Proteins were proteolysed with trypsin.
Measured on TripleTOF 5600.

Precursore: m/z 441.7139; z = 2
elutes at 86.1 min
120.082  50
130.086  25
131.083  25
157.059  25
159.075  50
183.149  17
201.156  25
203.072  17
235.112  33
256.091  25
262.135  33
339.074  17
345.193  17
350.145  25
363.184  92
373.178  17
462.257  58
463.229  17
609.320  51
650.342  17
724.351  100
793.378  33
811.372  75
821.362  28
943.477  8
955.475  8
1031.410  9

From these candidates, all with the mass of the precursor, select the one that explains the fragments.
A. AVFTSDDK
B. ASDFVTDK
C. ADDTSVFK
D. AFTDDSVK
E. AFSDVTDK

Best fit: B
Matched b and y ions by option: 2 for A, 7 for B, 1 for C, 1 for D and 4 for E.

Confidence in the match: 0.99
Labelled peaks: y2 at 262.14 | y3 at 363.18 | y4 at 462.26 | y5 at 609.32 | y6 at 724.35 | y7 at 811.37 | b2 at 159.08 | y1-17 at 130.09 | y7-18 at 793.38 | b3-18 at 256.09 | a2 at 131.08 | F immonium at 120.08